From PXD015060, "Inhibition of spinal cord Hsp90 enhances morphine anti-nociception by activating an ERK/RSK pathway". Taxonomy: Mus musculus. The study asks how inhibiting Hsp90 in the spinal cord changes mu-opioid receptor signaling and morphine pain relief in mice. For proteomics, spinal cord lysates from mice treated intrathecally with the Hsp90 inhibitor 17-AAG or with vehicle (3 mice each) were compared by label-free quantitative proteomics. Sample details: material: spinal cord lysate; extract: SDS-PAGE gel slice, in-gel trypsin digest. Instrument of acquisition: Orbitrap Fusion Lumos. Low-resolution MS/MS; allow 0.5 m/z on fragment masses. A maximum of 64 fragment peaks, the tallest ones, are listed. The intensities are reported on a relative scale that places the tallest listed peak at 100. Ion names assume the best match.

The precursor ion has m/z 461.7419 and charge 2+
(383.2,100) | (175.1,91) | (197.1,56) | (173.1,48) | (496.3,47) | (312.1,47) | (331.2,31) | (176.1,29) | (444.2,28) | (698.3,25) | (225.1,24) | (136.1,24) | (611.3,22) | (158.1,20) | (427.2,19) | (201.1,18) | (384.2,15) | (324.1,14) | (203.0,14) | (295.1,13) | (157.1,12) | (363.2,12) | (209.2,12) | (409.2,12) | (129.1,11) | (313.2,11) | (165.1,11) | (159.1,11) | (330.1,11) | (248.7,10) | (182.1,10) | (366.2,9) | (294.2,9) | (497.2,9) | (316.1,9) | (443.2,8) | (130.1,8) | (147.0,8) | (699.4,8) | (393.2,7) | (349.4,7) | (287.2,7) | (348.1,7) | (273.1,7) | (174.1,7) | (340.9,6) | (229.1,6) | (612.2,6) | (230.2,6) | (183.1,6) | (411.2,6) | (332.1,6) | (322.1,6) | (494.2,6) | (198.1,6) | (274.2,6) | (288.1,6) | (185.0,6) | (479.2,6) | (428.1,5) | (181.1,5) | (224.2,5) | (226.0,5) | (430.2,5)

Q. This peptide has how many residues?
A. A total of 8 residues.

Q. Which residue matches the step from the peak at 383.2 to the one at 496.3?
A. Measured gap 113.1 versus residue mass 113.1: a match to leucine or isoleucine (L/I).

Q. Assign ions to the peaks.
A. 175.1 = y1 +R, 383.2 = y3 +AH, 496.3 = y4 +I, 248.7 = y4++, 698.3 = y6 +SD, 225.1 = b2 +[Dehydrated]-EL, 427.2 = b4 +SD, 157.1 = y1-H2O, 158.1 = y1-NH3, 366.2 = y3-NH3, 479.2 = y4-NH3, 409.2 = b4-H2O, 197.1 = a2, 294.2 = b3-H2O or y2-H2O, 295.1 = y2-NH3 or b3-NH3, 312.1 = y2 or b3, 611.3 = y5 or b6, 384.2 = y3 isotope, 428.1 = b4 isotope, 497.2 = y4 isotope, 699.4 = y6 isotope

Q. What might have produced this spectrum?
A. [Dehydrated]-ELSDIAHR, confident, 99%